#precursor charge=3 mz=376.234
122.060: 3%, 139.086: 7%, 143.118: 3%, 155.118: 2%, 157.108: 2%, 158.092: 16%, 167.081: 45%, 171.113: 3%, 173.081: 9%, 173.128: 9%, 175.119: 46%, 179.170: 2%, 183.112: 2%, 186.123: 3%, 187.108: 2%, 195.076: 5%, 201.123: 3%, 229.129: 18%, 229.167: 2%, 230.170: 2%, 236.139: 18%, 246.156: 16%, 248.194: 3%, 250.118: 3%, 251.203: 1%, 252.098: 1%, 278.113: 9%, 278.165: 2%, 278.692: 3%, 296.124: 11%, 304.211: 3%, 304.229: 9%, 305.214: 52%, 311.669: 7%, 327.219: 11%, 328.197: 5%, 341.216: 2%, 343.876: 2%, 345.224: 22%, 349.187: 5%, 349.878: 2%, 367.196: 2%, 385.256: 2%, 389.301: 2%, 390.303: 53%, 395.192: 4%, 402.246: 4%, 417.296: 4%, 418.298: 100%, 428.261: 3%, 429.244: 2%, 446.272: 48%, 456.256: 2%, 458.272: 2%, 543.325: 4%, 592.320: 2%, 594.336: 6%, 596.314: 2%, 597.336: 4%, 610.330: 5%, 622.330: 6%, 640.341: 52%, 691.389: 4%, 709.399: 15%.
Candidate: [TMTpro]-LPS[Dehydrated]PTVAR - 90%
PTMs: a TMTpro tag on the N-terminus and dehydration on S3; Chemical formula: C45[13C]7H88N12[15N]2O13; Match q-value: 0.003; From protein: Supervillin (SVIL, O95425); Protein positions: 767-774; Species: Homo sapiens; Measured neutral mass: 1125.680 Da; Order not fixed by the main ion series: P2-S3
Interpreted peaks: 418.298 (b1) | 390.303 (a1) | 305.214 (tag ion) | 446.272 (y4) | 175.119 (y1) | 167.081 (internal-PS[Dehydrated]) | 345.224 (y3) | 229.129 (y2-NH3) | 158.092 (y1-NH3) | 246.156 (y2) | 709.399 (y7) | 173.128 (internal-TV-CO) | 139.086 (internal-PS[Dehydrated]-CO) | 594.336 (y6-H2O) | 328.197 (y3-NH3) | 543.325 (y5) | 691.389 (y7-H2O) | 428.261 (y4-H2O) | 201.123 (internal-TV) | 171.113 (internal-VA) | 143.118 (internal-VA-CO) | 367.196 (internal-S[Dehydrated]PTV) | 429.244 (y4-NH3) | 157.108 (y1-H2O) | 183.112 (internal-TV-H2O)

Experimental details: Source organism: Homo sapiens. Sample details: run type: fraction series; extract: Fe-NTA phosphopeptide enrichment; fraction: 20. Enzyme used for proteolysis: trypsin. The mass spectrometer used was Orbitrap Ascend, with HCD as the fragmentation method.